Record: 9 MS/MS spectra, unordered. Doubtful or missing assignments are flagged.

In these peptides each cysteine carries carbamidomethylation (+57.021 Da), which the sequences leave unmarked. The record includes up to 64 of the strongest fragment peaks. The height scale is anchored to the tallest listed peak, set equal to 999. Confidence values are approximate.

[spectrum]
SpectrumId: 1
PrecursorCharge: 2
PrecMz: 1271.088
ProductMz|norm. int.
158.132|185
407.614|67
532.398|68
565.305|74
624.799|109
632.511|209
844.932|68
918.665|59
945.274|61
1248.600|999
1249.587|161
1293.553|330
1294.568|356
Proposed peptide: GGPPFAFVEFEDPRDAEDAVYGR (60%)
Fragment annotation:
ion	m/z
y5	565.305
y11^2+	624.799
y11	1248.600
b12	1293.553
b12 iso1	1294.568

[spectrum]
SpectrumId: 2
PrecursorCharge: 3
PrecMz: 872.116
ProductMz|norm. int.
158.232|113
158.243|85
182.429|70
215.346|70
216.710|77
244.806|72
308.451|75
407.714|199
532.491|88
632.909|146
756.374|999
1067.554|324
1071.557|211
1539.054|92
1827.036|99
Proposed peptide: IKDNGVLFPDISM[Oxidation]TPTIPWSPNR (60%)
Fragment annotation:
ion	m/z
y6	756.374
y9	1067.554
b19^2+	1071.557

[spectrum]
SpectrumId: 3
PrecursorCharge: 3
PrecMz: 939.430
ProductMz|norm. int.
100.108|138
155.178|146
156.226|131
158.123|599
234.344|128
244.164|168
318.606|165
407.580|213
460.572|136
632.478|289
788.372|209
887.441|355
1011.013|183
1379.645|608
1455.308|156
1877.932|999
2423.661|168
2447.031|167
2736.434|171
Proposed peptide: FSPPEPGDTPTDEPDALYVACQGQPK (60%)
Fragment annotation:
ion	m/z
y2	244.164
y7	788.372
y8	887.441

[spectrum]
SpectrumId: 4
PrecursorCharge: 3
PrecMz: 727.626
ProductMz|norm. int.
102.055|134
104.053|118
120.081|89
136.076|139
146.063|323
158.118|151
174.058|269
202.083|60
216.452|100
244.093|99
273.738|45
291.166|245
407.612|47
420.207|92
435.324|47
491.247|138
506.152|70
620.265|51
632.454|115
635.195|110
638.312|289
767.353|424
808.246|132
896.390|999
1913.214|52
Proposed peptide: [Acetyl]-MEDM[Oxidation]NEYSNIEEFAEGSK (80%) / [Acetyl]-M[Oxidation]EDMNEYSNIEEFAEGSK (10%)
The doubt is over which residue is modified.
Protein's organism: Homo sapiens
Fragment annotation for the first candidate:
ion	m/z
immonium E	102.055
immonium M	104.053
immonium F	120.081
immonium Y	136.076
a1	146.063
b1	174.058
int(SN)	202.083
int(NE)	244.093
y3	291.166
y4	420.207
y5	491.247
int(EDM[Oxidation]N)	506.152
y6	638.312
y7	767.353
b6	808.246
y8	896.390

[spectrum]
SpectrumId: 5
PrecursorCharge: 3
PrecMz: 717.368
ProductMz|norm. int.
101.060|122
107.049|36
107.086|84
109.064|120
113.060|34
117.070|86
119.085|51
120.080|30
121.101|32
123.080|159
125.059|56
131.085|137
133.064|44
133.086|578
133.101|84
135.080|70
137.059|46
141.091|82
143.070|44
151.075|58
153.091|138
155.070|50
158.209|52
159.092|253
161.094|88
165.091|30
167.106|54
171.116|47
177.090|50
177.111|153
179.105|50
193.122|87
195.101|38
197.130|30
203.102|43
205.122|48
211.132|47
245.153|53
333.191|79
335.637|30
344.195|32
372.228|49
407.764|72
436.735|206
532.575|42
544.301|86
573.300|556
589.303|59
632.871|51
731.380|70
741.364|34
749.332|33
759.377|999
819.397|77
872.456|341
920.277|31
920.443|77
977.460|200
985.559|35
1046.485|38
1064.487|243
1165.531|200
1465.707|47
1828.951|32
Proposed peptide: CRGYPSYPALIIDPKM[Oxidation]PR (60%)
Fragment annotation:
ion	m/z
y7^2+	436.735
y6-18	741.364
y6	759.377
y7	872.456
y8	985.559
b10	1165.531

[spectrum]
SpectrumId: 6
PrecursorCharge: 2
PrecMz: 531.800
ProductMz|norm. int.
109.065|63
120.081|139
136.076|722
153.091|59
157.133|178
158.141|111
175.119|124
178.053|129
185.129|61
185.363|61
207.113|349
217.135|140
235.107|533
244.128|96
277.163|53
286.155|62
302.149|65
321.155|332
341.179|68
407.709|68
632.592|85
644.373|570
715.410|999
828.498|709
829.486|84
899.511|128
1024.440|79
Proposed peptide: SFLVSKPER (90%)
Calculated monoisotopic mass: 1061.5869 Da
Protein's organism: Homo sapiens
Fragment annotation:
ion	m/z
immonium F	120.081
y1	175.119
a2	207.113
b2	235.107
y2-18	286.155
b6-18	644.373
y6	715.410
y7	828.498

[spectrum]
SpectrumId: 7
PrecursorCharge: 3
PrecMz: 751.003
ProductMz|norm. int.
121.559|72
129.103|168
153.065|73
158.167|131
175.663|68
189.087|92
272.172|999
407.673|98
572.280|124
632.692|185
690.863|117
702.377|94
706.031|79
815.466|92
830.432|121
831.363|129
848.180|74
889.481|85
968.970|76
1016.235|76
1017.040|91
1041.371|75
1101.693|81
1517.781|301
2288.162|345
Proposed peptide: ELLMNADVICCTCVGAGDPR (60%)
Fragment annotation:
ion	m/z
y2	272.172
y8-17^2+	407.673
y6	572.280
y8	831.363

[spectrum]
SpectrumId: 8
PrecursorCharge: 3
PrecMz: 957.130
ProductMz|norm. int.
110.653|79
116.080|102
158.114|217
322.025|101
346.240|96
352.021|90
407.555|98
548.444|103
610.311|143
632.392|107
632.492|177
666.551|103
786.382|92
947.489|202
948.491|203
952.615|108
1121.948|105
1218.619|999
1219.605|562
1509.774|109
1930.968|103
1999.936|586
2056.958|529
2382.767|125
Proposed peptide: ETAAAAAGAVGPPGSWGAEPSSPAFEQLSR (60%)
Fragment annotation:
ion	m/z
y8	947.489
y8 iso1	948.491
y11	1218.619
y19	1999.936
y20	2056.958

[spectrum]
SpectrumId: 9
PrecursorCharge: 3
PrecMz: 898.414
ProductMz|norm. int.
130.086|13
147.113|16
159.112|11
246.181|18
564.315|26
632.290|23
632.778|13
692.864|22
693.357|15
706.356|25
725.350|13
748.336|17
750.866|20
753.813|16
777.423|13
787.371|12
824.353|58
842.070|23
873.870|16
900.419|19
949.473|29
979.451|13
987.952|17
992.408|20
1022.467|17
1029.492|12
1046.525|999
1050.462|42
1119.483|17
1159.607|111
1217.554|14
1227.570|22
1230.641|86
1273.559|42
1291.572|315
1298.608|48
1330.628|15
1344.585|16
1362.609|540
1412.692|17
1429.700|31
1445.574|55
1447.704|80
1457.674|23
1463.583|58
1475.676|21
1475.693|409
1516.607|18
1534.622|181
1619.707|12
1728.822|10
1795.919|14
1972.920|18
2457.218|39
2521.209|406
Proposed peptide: LMYEHNLQRTACNM[Oxidation]TYGSFGGVK (50%) / LM[Oxidation]YEHNLQRTACNMTYGSFGGVK (5%)
The doubt is over which residue is modified.
Fragment annotation for the first candidate:
ion	m/z
y1-17	130.086
y1	147.113
y2	246.181
y15-17^2+	824.353
b8	1029.492
b17^2+	1050.462
y16-64	1728.822

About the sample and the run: The sample was prepared from Homo sapiens. Enzyme: trypsin. Tandem mass spectra were obtained on Q Exactive. Fragments with a clear isotope pattern were recalculated as singly charged ions.